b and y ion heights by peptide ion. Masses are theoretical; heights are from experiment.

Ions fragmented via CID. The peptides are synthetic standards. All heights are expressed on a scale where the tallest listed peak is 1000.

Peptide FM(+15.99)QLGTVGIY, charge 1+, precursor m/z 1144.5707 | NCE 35
423.170|30 <b3>
536.254|50 <b4>
552.303|10 <y5>
593.275|50 <b5>
609.324|20 <y6>
694.323|80 <b6>
722.408|60 <y7>
793.391|320 <b7>
850.413|200 <b8>
963.497|1000 <b9>

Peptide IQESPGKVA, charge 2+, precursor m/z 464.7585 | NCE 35
189.123|120 <y2>
242.150|614 <b2>
317.218|36 <y3>
370.701|60 <b7++>
371.193|253 <b3>
374.240|24 <y4>
408.217|133 <y8++>
420.235|832 <b8++>
458.225|313 <b4>
471.293|133 <y5>
558.325|374 <y6>
612.299|24 <b6>
687.367|1000 <y7>
740.394|325 <b7>
815.426|48 <y8>
839.462|60 <b8>

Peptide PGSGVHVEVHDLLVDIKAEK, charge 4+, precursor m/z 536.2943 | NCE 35
235.138|20 <y6+++>
242.114|30 <b3>
268.135|160 <b6++>
276.155|20 <y2>
294.689|490 <y5++>
299.135|20 <b4>
317.669|70 <b7++>
333.838|50 <b10+++>
347.193|150 <y3>
352.203|90 <y6++>
372.181|850 <b11+++>
382.190|100 <b8++>
398.203|90 <b5>
401.737|140 <y7++>
409.875|1000 <b12+++>
427.578|60 <y11+++>
431.725|80 <b9++>
447.570|510 <b13+++>
458.279|170 <y8++>
460.601|100 <y12+++>
475.287|140 <y4>
480.593|110 <b14+++>
500.254|120 <b10++>
503.615|30 <y13+++>
514.821|150 <y9++>
518.935|380 <b15+++>
556.630|20 <b16+++>
557.767|580 <b11++>
572.335|80 <y10++>
582.325|120 <y15+++>
588.372|160 <y5>
599.328|20 <b17+++>
614.309|530 <b12++>
615.347|430 <y16+++>
623.007|40 <b18+++>
634.331|60 <b7>
640.864|120 <y11++>
663.365|230 <y18+++>
666.021|230 <b19+++>
670.852|540 <b13++>
682.372|700 <y19+++>
690.398|150 <y12++>
703.398|540 <y6>
720.386|120 <b14++>
754.920|210 <y13++>
763.373|60 <b8>
777.899|680 <b15++>
802.467|480 <y7>
804.454|230 <y14++>
834.441|90 <b16++>
862.442|40 <b9>
872.983|30 <y15++>
898.489|20 <b17++>
915.551|180 <y8>
922.517|10 <y16++>
1028.635|30 <y9>
1143.662|20 <y10>

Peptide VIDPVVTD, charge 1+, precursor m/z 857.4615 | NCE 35
328.187|10 <b3>
425.239|20 <b4>
524.308|140 <b5>
530.282|370 <y5>
623.376|1000 <b6>
645.309|180 <y6>
724.424|520 <b7>
758.393|30 <y7>

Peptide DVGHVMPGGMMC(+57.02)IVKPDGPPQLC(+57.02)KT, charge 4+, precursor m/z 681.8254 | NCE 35
248.160|20 <y2>
408.191|20 <y3>
422.223|30 <y7++>
425.697|50 <b9++>
450.734|10 <y8++>
491.218|190 <b10++>
508.251|30 <b5>
521.275|20 <y4>
538.278|120 <y14+++>
556.774|190 <y10++>
581.958|460 <y15+++>
608.947|10 <b17+++>
620.821|80 <y11++>
625.638|60 <y16+++>
627.954|70 <b18+++>
636.753|220 <b12++>
639.292|150 <b6>
644.645|20 <y17+++>
649.334|30 <y5>
663.652|10 <y18+++>
670.356|360 <y12++>
693.295|110 <b13++>
696.003|160 <y19+++>
726.898|410 <y13++>
735.342|30 <b21+++>
736.345|10 <b7>
739.683|20 <y20+++>
742.829|90 <b14++>
746.387|100 <y6>
773.037|110 <b22+++>
793.366|20 <b8>
806.877|1000 <b15++>
826.380|40 <b23+++>
837.400|60 <y23+++>
850.388|80 <b9>
869.079|30 <b24+++>
870.422|30 <y24+++>
872.433|290 <y15++>
900.461|30 <y8>
912.917|20 <b17++>
937.953|10 <y16++>
941.428|170 <b18++>
966.464|20 <y17++>
981.428|250 <b10>
994.975|10 <y18++>
1043.501|20 <y19++>
1102.510|20 <b21++>
1112.469|70 <b11>

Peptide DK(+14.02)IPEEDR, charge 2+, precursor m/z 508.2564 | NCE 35
175.119|100 <y1>
258.145|150 <b2>
274.619|10 <y4++>
290.146|190 <y2>
371.229|390 <b3>
419.188|60 <y3>
450.743|840 <y7++>
468.282|10 <b4>
548.231|10 <y4>
597.324|40 <b5>
645.284|1000 <y5>
726.367|170 <b6>
758.368|190 <y6>
841.394|120 <b7>

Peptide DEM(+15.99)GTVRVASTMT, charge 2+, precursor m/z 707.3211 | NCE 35
245.077|21 <b2>
251.106|82 <y2>
352.154|41 <y3>
383.200|10 <y7++>
392.112|21 <b3>
403.179|52 <b7++>
432.734|21 <y8++>
439.186|134 <y4>
449.134|10 <b4>
452.713|21 <b8++>
483.258|21 <y9++>
488.232|41 <b9++>
510.223|72 <y5>
511.769|31 <y10++>
531.748|41 <b10++>
550.181|52 <b5>
582.272|247 <b11++>
585.286|165 <y11++>
609.291|206 <y6>
647.792|1000 <b12++>
649.250|474 <b6>
765.392|144 <y7>
805.351|113 <b7>
864.461|93 <y8>
904.419|186 <b8>
965.508|31 <y9>
975.456|629 <b9>
1022.530|52 <y10>
1062.488|206 <b10>
1163.536|237 <b11>
1169.565|31 <y11>

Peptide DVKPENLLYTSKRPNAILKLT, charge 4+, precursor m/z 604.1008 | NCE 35
233.150|10 <y2>
385.252|20 <y10+++>
398.714|20 <b7++>
447.945|30 <y12+++>
502.300|110 <y13+++>
513.327|40 <y9++>
536.787|10 <b9++>
539.994|40 <y14+++>
577.374|20 <y10++>
577.689|30 <y15+++>
587.413|110 <y5>
620.890|60 <y11++>
671.414|90 <y12++>
683.336|60 <b6>
685.053|200 <b18+++>
691.069|1000 <y18+++>
694.875|60 <b12++>
727.751|60 <b19+++>
733.767|200 <y19+++>
752.946|370 <y13++>
765.446|150 <b20+++>
796.420|110 <b7>
809.488|60 <y14++>
909.504|60 <b8>
923.051|10 <y16++>
970.534|10 <b17++>
1027.076|30 <b18++>